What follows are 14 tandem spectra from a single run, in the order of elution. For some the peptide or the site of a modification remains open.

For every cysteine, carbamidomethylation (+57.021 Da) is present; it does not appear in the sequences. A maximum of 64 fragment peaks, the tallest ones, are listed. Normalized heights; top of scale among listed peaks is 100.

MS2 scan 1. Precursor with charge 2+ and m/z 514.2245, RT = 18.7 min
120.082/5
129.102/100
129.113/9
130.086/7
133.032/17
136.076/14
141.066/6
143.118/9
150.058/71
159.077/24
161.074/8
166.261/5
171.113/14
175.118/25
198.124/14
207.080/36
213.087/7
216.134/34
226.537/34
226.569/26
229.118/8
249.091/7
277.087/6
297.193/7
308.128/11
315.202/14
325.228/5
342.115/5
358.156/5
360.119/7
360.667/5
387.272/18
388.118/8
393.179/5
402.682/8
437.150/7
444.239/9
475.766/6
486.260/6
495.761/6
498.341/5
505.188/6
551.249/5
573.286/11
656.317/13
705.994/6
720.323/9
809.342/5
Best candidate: SKVEEM(ox)TGM
Assignment confidence: confident, 99%
Monoisotopic mass: 1026.4362 Da | Intensity explained: 32% | Source protein: Asp23/Gls24 family envelope stress response protein (Ferpe_0903, H9UBX1)
Ions assigned:
150.058	y_1+
198.124	b_2-H2O+
207.080	y_2+
216.134	b_2+
297.193	b_3-H2O+
308.128	y_3+
315.202	b_3+
360.667	b_6++
437.150	y_4-H2O+
573.286	b_5+
720.323	b_6+

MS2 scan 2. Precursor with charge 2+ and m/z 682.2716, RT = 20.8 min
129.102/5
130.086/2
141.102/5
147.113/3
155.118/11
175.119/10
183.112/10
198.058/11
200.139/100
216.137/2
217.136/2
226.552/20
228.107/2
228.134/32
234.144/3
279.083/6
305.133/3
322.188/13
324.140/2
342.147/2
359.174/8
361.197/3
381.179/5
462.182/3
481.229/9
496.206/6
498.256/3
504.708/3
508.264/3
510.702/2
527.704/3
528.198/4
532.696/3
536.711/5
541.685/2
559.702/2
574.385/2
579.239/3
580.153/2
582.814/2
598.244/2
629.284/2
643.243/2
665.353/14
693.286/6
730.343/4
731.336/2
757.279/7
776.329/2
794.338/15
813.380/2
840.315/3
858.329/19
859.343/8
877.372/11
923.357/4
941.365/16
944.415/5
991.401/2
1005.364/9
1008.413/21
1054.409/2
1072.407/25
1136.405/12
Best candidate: NIMM(ox)TNM(diox)DMSK
Assignment confidence: tentative, 45%
Alternative assignments: NIMM(ox)TNMDM(diox)SK, tentative, 40%
The peaks do not settle the modification site.
Source protein: Flagellin (Ferpe_1849, H9UEF6)
Ions assigned, assuming the first:
129.102	y_1-H2O+
130.086	y_1-NH3+
147.113	y_1+
200.139	a_2+
216.137	y_2-H2O+
228.134	b_2+
234.144	y_2+
279.083	internal MM(ox)
342.147	b_3-NH3+
359.174	b_3+
559.702	y_9-H2O++
643.243	y_5+
757.279	y_6+
840.315	y_7-H2O+
858.329	y_7+
941.365	y_8-CH4SO+
1005.364	y_8+
1072.407	y_9-CH4SO+
1136.405	y_9+

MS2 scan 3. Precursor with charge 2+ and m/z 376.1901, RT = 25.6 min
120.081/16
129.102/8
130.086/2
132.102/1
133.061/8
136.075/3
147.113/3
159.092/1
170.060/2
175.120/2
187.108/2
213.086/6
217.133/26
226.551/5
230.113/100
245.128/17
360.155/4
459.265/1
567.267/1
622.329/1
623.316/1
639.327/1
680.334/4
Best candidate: AGGRDYL
Assignment confidence: leaning, 80%
Ions assigned:
132.102	y_1+
136.075	Y immonium
623.316	y_5+
680.334	y_6+

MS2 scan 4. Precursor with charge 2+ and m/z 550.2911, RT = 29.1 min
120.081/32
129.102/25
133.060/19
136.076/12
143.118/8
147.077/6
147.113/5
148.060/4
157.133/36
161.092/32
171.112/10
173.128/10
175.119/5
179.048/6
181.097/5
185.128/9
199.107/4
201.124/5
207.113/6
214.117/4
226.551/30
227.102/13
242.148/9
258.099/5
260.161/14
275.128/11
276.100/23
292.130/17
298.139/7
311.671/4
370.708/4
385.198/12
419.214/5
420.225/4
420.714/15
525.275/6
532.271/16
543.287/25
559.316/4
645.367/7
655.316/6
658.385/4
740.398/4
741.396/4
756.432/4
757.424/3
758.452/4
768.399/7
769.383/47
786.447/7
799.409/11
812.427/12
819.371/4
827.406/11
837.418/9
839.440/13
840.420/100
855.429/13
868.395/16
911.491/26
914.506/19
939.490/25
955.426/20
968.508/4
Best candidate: RGEVTPEAVAA
Assignment confidence: confident, 99%
Monoisotopic mass: 1098.5669 Da | Intensity explained: 40% | Source protein: ABC-type sugar transport system, periplasmic component (Ferpe_0448, H9UAP5)
Ions assigned:
161.092	y_2+
242.148	y_3-H2O+
260.161	y_3+
298.139	internal PEA
311.671	b_6-H2O++
385.198	b_7++
420.714	b_8++
525.275	b_5-H2O+
543.287	b_5+
769.383	b_7+
812.427	a_8+
840.420	b_8+
911.491	a_9+
939.490	b_9+

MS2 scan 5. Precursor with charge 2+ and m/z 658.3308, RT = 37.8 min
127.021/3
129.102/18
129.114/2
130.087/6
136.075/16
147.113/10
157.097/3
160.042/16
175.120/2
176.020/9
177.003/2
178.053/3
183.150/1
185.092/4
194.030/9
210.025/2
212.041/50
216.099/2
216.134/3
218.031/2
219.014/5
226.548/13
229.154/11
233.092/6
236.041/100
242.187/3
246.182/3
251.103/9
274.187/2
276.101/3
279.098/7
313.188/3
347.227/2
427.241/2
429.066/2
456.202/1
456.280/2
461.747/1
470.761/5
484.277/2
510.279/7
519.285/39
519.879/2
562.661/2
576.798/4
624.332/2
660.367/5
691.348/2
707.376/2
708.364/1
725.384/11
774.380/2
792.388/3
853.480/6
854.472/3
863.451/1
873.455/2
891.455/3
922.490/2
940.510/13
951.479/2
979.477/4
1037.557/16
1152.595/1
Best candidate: YDPSKTNYTVK
Assignment confidence: confident, 99%
Monoisotopic mass: 1314.6456 Da | Intensity explained: 41% | Source protein: Lipoprotein (Ferpe_0451, H9UAP8)
Ions assigned:
129.102	y_1-H2O+
130.087	y_1-NH3+
136.075	Y immonium
147.113	y_1+
229.154	y_2-NH3+
246.182	y_2+
251.103	a_2+
279.098	b_2+
313.188	internal PSK
347.227	y_3+
427.241	y_7++
461.747	y_8-H2O++
470.761	y_8++
510.279	y_9-H2O++
519.285	y_9++
576.798	y_10++
624.332	y_5+
707.376	y_6-H2O+
708.364	y_6-NH3+
725.384	y_6+
853.480	y_7+
922.490	y_8-H2O+
940.510	y_8+
1037.557	y_9+
1152.595	y_10+

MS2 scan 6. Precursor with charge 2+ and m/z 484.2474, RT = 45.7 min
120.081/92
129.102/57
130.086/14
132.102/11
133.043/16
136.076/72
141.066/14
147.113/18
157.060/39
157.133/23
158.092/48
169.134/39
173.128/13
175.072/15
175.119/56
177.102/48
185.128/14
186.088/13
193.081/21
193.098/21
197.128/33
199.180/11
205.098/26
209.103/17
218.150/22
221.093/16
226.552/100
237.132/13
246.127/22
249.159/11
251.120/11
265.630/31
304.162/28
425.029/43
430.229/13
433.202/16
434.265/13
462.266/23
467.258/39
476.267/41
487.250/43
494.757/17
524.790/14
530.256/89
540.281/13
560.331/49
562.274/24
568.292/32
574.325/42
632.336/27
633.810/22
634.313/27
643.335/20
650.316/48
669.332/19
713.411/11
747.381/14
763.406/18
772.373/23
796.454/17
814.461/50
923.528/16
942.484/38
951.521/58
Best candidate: GFIYGPDAK
Assignment confidence: fairly confident, 95%
Monoisotopic mass: 966.4811 Da | Intensity explained: 25% | Source protein: Uncharacterized protein (Ferpe_0079, H9U9P8)
Ions assigned:
120.081	F immonium
129.102	y_1-H2O+
130.086	y_1-NH3+
136.076	Y immonium
147.113	y_1+
177.102	a_2+
205.098	b_2+
218.150	y_2+
430.229	y_4+
487.250	y_5+
650.316	y_6+
763.406	y_7+

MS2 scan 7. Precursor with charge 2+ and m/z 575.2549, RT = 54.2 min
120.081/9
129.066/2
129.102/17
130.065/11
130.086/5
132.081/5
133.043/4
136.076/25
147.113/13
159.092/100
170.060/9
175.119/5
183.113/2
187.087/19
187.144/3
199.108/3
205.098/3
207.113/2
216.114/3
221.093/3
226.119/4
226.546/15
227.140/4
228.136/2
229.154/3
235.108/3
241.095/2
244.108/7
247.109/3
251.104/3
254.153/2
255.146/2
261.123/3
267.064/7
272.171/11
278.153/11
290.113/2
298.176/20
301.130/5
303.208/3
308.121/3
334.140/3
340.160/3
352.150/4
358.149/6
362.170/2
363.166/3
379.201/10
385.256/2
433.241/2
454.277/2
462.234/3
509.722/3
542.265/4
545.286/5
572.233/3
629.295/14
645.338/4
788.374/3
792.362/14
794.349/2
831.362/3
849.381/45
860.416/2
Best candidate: GGWGYSYTMK
Assignment confidence: confident, 99%
Monoisotopic mass: 1148.4961 Da | Intensity explained: 61%
Ions assigned:
129.102	y_1-H2O+
130.086	y_1-NH3+
136.076	Y immonium
147.113	y_1+
159.092	W immonium
216.114	internal GW-CO
221.093	internal GY
244.108	internal GW
251.104	internal YS
261.123	y_2-NH3+
278.153	y_2+
290.113	internal GYS-H2O
301.130	b_3+
308.121	internal GYS
334.140	internal SYT-H2O
352.150	internal SYT
358.149	b_4+
362.170	y_3-NH3+
379.201	y_3+
509.722	y_8-NH3++
542.265	y_4+
629.295	y_5+
792.362	y_6+
831.362	y_7-H2O+
849.381	y_7+

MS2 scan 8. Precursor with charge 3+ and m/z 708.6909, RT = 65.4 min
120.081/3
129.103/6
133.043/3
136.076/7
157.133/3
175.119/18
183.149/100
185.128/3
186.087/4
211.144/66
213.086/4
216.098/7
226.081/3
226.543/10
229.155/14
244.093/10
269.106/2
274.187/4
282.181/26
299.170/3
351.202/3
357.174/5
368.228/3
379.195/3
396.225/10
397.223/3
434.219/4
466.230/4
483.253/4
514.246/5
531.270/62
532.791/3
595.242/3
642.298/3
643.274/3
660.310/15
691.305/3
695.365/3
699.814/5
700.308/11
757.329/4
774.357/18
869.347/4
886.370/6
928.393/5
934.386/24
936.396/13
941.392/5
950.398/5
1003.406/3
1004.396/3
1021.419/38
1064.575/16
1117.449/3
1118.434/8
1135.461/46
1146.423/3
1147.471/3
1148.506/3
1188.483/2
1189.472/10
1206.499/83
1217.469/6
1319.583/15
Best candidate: NEIYTNPDIPSSYKDVIR
Assignment confidence: tentative, 45%
Ions assigned:
136.076	Y immonium
175.119	y_1+
216.098	a_2+
226.081	b_2-H2O+
244.093	b_2+
357.174	b_3+
532.791	y_9++
1064.575	y_9+

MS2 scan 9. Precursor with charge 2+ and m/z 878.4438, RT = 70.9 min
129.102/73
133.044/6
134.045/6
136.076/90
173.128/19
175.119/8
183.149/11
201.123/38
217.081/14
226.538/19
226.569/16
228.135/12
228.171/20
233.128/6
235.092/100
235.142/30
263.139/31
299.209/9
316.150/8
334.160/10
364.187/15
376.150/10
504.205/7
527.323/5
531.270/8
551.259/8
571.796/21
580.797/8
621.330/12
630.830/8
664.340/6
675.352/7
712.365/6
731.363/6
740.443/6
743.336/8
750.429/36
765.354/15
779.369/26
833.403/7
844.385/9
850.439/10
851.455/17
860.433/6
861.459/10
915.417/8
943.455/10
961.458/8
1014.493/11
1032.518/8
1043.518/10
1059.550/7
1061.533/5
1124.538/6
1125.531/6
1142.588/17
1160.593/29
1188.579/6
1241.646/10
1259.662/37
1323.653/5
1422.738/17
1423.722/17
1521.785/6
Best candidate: VKAPYDGAGSLTVYVTD
Assignment confidence: confident, 99%
Monoisotopic mass: 1754.8727 Da | Intensity explained: 56% | Source protein: Uncharacterized protein (Ferpe_1343, H9UD27)
Ions assigned:
134.045	y_1+
136.076	Y immonium
173.128	internal SL-CO
201.123	internal SL
217.081	y_2-H2O+
228.171	b_2+
235.092	y_2+
235.142	internal VY-CO
263.139	internal VY
299.209	b_3+
316.150	y_3-H2O+
334.160	y_3+
364.187	internal TVY
376.150	internal PYD
504.205	internal PYDGA
571.796	b_12-H2O++
580.797	b_12++
621.330	b_13-H2O++
731.363	b_7+
1059.550	b_11+
1142.588	b_12-H2O+
1160.593	b_12+
1241.646	b_13-H2O+
1259.662	b_13+
1422.738	b_14+
1521.785	b_15+

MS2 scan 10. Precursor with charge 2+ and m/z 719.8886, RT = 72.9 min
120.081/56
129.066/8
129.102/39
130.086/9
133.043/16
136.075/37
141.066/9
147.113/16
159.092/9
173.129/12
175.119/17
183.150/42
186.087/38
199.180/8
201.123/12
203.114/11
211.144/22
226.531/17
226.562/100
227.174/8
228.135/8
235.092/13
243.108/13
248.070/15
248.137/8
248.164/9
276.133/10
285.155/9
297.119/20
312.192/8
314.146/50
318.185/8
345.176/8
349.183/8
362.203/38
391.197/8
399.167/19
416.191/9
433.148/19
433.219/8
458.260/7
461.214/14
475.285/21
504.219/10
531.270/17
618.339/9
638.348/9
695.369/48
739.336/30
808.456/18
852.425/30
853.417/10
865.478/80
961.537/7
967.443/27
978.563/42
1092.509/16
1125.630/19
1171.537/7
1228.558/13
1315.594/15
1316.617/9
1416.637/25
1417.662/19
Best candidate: ANQFLGIGYINTK
Assignment confidence: confident, 99%
Monoisotopic mass: 1437.7616 Da | Intensity explained: 50% | Source protein: SAM-dependent methyltransferase (Ferpe_0868, H9UBT9)
Ions assigned:
120.081	F immonium
129.102	y_1-H2O+
130.086	y_1-NH3+
136.075	Y immonium
147.113	y_1+
186.087	b_2+
228.135	internal IN
243.108	internal NQ
248.164	y_2+
276.133	internal QF
297.119	b_3-NH3+
314.146	b_3+
345.176	y_3-NH3+
362.203	y_3+
391.197	internal YIN
433.219	a_4+
458.260	y_4-NH3+
461.214	b_4+
475.285	y_4+
618.339	y_11-H2O++
638.348	y_5+
695.369	y_6+
808.456	y_7+
865.478	y_8+
961.537	y_9-NH3+
978.563	y_9+
1125.630	y_10+

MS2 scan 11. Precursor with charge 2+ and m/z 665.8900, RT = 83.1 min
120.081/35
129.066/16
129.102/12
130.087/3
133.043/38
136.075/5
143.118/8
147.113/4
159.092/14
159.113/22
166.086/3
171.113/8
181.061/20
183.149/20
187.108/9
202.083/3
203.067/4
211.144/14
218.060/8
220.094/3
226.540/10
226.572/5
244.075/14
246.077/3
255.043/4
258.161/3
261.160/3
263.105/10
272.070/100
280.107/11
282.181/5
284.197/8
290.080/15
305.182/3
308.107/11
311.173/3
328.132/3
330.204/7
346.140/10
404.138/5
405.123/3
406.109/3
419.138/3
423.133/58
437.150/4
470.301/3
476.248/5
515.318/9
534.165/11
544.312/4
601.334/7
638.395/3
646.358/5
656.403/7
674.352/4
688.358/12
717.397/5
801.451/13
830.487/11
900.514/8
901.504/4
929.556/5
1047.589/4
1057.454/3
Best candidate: GILFVISGPSGVGK
Assignment confidence: confident, 99%
Monoisotopic mass: 1329.7656 Da | Intensity explained: 20% | Source protein: Guanylate kinase (gmk, H9UER8)
Ions assigned:
120.081	F immonium
129.102	y_1-H2O+
130.087	y_1-NH3+
143.118	a_2+
147.113	y_1+
171.113	b_2+
187.108	y_2-NH3+
284.197	b_3+
544.312	y_6+
601.334	y_7+
688.358	y_8+
801.451	y_9+
900.514	y_10+
1047.589	y_11+

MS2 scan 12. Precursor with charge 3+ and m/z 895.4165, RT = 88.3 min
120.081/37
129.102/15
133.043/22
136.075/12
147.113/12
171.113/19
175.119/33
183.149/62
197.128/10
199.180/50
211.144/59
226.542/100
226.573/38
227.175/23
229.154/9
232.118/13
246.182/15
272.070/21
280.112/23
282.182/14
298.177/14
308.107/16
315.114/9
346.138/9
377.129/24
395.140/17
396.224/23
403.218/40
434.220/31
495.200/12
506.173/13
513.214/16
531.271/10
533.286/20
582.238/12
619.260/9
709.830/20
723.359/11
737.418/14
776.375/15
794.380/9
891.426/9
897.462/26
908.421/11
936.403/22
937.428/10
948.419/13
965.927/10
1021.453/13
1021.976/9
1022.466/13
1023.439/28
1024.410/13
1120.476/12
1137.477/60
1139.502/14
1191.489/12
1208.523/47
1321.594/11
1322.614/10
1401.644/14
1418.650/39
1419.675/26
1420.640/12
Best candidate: LLENTAFDFN(deam)GNGWDHDTGYGLVK
Assignment confidence: doubtful, 20%
Alternative assignments: LLENTAFDFNGN(deam)GWDHDTGYGLVK, doubtful, 20%; LLEN(deam)TAFDFNGNGWDHDTGYGLVK, doubtful, 10%; LLENTAFDFNGNGWDHDTGYGLVK at M+1, doubtful, 5%
Ions assigned, assuming the first:
120.081	F immonium
129.102	y_1-H2O+
136.075	Y immonium
147.113	y_1+
199.180	a_2+
227.175	b_2+
229.154	y_2-NH3+
246.182	y_2+
737.418	y_7+
948.419	y_17++

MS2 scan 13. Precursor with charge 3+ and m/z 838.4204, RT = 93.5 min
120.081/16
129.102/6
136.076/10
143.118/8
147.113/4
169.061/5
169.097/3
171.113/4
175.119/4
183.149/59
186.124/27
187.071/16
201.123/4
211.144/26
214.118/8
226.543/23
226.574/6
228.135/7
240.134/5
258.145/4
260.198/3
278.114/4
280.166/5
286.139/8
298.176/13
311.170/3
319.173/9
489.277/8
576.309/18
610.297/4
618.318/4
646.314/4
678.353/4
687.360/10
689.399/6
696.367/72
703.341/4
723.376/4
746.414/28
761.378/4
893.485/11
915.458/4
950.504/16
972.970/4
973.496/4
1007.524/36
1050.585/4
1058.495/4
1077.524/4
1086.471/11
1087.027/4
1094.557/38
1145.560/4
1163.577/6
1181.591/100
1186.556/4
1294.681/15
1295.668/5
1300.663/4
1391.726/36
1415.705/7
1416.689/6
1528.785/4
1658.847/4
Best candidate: NVQGGLDTAEIDSYSAKVEEFLK
Assignment confidence: fairly confident, 90%
Monoisotopic mass: 2512.2333 Da | Intensity explained: 17% | Source protein: Glucose-6-phosphate isomerase (pgi, H9UDI4)
Ions assigned:
120.081	F immonium
129.102	y_1-H2O+
136.076	Y immonium
147.113	y_1+
186.124	a_2+
214.118	b_2+
260.198	y_2+
746.414	y_6-H2O+
915.458	y_16++
972.970	y_17++
1050.585	y_9+
1077.524	y_20-H2O++
1300.663	y_11+
1415.705	y_12+
1528.785	y_13+

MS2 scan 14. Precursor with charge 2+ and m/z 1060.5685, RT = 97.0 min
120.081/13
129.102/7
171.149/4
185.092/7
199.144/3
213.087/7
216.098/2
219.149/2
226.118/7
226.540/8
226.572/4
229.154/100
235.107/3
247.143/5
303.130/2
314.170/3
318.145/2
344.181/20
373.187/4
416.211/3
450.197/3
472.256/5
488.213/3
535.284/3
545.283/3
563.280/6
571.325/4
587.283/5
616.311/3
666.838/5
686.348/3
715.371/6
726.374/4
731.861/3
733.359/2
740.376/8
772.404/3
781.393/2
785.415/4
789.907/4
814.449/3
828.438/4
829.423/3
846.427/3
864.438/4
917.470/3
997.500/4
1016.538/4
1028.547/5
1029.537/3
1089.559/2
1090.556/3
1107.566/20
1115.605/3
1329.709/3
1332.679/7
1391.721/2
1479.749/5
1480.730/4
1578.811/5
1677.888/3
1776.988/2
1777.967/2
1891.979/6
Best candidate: FSTNLSTLKDPQFVVVDPL
Assignment confidence: confident, 99%
Monoisotopic mass: 2119.1201 Da | Intensity explained: 76% | Source protein: Fervidolysin (fls, Q93LQ6)
Ions assigned:
120.081	F immonium
171.149	internal VV-CO
185.092	internal DP-CO
199.144	internal VV
213.087	internal DP
216.098	internal TN
219.149	internal FV-CO
226.118	internal PQ
229.154	y_2+
235.107	b_2+
247.143	internal FV
303.130	internal STN
314.170	internal VVD
318.145	b_3-H2O+
344.181	y_3+
373.187	internal PQF
416.211	internal STNL
450.197	b_4+
472.256	internal PQFV
488.213	internal DPQF
535.284	a_5+
545.283	b_10-H2O++
563.280	b_5+
571.325	internal PQFVV
666.838	b_12++
731.861	b_13-NH3++
740.376	b_13++
781.393	b_14-NH3++
789.907	b_14++
846.427	b_8-H2O+
864.438	b_8+
1089.559	b_10-H2O+
1090.556	b_10-H2O+ M+1
1107.566	b_10+
1332.679	b_12+
1479.749	b_13+
1578.811	b_14+
1677.888	b_15+
1891.979	b_17+

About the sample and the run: Sample source (organism): Fervidobacterium pennivorans DSM 9078. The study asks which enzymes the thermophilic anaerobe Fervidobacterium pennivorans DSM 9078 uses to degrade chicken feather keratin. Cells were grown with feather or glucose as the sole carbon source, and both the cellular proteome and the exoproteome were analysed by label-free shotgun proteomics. Sample conditions: strain: DSM 9078; genome: CP003260. Protein cleavage by trypsin. Measured on Orbitrap Exploris 480.